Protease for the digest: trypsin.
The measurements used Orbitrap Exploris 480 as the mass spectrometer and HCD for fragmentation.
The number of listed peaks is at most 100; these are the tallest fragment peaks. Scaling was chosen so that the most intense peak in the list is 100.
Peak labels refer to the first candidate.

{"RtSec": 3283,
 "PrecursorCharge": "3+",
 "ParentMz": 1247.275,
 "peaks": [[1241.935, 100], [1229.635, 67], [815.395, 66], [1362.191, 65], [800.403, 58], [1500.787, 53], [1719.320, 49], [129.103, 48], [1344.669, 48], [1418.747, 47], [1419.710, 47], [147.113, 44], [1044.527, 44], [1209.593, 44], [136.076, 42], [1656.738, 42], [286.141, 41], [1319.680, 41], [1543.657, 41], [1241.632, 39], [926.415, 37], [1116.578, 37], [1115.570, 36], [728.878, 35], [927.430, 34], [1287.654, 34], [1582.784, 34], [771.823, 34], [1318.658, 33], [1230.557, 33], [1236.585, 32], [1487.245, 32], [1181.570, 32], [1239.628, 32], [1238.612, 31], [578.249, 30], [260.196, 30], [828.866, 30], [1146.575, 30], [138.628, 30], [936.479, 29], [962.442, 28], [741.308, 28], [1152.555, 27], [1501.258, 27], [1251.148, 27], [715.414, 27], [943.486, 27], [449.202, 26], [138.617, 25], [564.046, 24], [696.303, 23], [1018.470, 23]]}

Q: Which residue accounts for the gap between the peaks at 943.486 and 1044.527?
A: The gap is 101.041, which matches threonine (T), residue mass 101.048.

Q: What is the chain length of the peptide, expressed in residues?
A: Residue count: 32.

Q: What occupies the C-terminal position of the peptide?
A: Lysine (K).

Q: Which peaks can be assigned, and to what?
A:
- y1-18, 129.103
- immonium Y, 136.076
- y1, 147.113
- y2, 260.196
- b3, 286.141
- b4, 449.202
- b5, 578.249
- y12^2, 728.878
- b6, 741.308
- b13^2, 771.823
- y6, 815.395
- b16-18^2, 926.415
- y7, 943.486
- y8, 1044.527
- y9, 1115.570
- y9 13C, 1116.578
- y10, 1229.635
- y22-17^2, 1241.632
- y23^2, 1318.658
- y24^2, 1362.191
- y25^2, 1418.747
- y29-17^2, 1719.320

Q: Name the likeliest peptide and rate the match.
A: DGLYEYYLSHDDAILTATELLNNATKYNDYLK
Confidence in the match: near certain

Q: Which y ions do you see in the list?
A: y1, y2, y6, y7, y8, y9, y10, y12, y23, y24 and y25.

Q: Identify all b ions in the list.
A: b3, b4, b5, b6 and b13.

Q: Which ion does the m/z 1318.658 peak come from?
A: Ion: y23^2. m/z: 1318.658. Corresponds to the last 23 residues (HDDAILTATELLNNATKYNDYLK), charge 2+.